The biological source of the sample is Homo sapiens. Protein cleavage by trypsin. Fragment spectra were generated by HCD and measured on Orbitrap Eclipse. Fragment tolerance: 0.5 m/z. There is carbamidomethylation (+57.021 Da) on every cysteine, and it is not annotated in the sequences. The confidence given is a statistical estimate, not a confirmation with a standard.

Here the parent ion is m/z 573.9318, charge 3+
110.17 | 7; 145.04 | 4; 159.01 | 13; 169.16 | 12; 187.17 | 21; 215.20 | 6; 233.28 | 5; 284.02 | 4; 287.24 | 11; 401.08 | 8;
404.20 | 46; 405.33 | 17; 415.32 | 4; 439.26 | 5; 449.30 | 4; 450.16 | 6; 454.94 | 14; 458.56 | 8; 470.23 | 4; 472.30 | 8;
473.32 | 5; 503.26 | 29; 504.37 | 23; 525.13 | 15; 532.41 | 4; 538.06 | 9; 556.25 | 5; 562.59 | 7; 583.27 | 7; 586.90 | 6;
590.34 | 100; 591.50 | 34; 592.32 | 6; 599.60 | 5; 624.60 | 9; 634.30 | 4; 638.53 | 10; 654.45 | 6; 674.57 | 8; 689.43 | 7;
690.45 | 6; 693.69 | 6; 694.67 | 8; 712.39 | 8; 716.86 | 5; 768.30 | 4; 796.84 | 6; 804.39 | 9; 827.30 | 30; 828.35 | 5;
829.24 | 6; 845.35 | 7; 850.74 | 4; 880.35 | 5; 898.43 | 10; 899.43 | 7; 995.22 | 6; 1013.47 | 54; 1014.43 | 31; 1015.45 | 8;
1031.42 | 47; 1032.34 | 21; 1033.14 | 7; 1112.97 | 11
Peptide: EGEEREDADVSVTQR - high
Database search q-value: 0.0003; Order not shown by the fragments: E1-G2, R5-D7, T13-R15
Fragment annotation:
- 404.20: y3 +TQR
- 503.26: y4 +V
- 590.34: y5 +S
- 689.43: y6 +V
- 804.39: y7 +D
- 638.53: y11++
- 187.17: b2 +EG
- 845.35: b7
- 458.56: b8++ +A
- 1031.42: b9 +D
- 583.27: b5-H2O
- 827.30: b7-H2O
- 898.43: b8-H2O
- 159.01: a2 or b3++
- 405.33: y3 M+1
- 591.50: y5 M+1
- 828.35: b7-H2O M+1
- 899.43: b8-H2O M+1
- 1032.34: b9 M+1